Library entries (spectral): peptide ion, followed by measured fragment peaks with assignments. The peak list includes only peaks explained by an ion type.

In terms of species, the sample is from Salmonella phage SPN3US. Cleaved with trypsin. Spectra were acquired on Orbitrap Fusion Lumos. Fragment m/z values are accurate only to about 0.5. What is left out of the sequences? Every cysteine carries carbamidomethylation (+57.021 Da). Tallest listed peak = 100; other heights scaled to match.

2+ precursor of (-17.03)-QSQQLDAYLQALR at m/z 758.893
136.1|47 imm Y
157.2|25 y1-H2O
171.2|27 a2
175.1|71 y1
199.2|45 b2
288.3|25 y2
327.2|52 b3
359.2|39 y3
438.2|27 b4-NH3
455.3|73 b4
487.3|38 y4
568.4|53 b5
600.4|53 y5
763.5|55 y6
834.5|48 y7
949.5|100 y8
1062.6|48 y9
Match confidence: 99%

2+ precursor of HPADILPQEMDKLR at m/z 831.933
157.1|13 y1-H2O
175.1|51 y1
235.1|78 b2
288.2|49 y2
403.2|17 b4-H2O
416.2|36 y3
421.2|12 b4
629.3|22 b6-H2O
647.4|11 b6
662.2|14 y5
763.5|13 y13 2+
823.0|100 parent-H2O 2+
1001.6|21 b9
1016.5|68 y8
1428.8|12 y12
Match confidence: 99%

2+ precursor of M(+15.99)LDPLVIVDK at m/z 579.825
120.1|35 a1
129.2|23 y1-H2O
147.2|19 y1
233.2|100 a2
261.2|55 b2
262.2|18 y2
361.3|22 y3
376.2|34 b3
392.3|14 y7 2+
474.3|28 y4
570.7|10 parent-H2O 2+
573.4|14 y5
685.4|9 b6
783.5|70 y7
784.5|11 y7 iso1
898.5|57 y8
Match confidence: 99%